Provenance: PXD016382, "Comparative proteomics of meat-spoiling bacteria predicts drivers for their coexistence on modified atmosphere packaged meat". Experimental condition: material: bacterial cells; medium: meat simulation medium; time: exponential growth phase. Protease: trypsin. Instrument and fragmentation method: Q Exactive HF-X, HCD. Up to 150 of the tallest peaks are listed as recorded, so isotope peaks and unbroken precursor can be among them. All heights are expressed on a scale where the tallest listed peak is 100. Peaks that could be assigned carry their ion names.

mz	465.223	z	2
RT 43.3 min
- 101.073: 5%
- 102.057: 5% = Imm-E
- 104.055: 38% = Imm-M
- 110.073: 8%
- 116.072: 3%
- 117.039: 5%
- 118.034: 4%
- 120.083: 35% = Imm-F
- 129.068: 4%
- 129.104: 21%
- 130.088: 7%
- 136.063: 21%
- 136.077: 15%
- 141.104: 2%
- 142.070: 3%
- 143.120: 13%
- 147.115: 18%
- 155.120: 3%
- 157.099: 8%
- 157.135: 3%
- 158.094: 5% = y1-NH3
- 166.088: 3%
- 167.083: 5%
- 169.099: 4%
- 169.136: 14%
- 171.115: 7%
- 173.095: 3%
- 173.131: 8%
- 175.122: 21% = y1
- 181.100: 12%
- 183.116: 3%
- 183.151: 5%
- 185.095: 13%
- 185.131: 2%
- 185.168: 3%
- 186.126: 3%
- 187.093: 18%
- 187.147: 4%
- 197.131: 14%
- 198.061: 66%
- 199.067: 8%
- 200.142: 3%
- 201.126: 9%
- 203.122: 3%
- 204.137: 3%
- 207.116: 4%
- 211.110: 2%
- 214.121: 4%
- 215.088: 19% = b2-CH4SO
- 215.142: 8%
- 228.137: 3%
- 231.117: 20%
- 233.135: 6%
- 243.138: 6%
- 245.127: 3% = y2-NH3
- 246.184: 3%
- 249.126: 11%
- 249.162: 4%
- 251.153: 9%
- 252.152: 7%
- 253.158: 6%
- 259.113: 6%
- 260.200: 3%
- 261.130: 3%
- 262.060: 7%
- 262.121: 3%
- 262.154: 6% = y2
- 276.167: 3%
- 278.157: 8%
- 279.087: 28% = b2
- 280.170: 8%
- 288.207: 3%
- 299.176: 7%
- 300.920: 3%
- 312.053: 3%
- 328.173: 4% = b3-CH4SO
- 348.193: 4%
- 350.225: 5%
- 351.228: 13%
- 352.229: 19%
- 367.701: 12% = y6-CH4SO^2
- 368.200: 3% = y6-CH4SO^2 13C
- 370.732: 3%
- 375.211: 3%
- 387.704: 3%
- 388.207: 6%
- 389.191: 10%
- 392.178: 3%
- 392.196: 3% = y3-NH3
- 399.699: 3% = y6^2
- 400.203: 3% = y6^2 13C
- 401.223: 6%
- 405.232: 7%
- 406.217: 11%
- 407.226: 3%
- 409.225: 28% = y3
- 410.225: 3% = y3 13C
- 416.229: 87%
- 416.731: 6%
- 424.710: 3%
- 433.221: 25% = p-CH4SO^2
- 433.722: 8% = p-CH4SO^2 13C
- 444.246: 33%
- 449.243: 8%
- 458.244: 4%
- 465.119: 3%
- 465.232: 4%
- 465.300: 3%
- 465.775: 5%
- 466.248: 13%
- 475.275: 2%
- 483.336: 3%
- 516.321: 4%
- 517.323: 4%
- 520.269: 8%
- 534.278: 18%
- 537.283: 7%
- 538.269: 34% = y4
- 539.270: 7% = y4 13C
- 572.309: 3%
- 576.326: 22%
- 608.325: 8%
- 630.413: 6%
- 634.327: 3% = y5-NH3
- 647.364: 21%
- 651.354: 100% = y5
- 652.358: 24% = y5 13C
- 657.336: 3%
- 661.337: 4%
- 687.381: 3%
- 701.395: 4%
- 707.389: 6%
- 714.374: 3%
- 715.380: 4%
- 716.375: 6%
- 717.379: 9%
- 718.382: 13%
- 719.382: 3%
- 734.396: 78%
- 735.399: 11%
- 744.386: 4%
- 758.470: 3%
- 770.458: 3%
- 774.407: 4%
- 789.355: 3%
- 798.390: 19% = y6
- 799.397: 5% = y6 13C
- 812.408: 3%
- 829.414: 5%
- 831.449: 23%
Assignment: MM(+15.99)LEFSR 0.98
Chemical formula: C39H64N10O12S2
Monoisotopic mass: 928.4147 Da
Bond coverage: 6 of 6
Precursor neutral mass: 928.431 Da
Stretches of unproven order: none
Probably mixed in: VPSIEMVR, charge 2, m/z 465.76; its peaks: 197.131 b2, 405.232 y3, 534.278 y4, 647.364 y5, 657.336 b6, 734.396 y6, 831.449 y7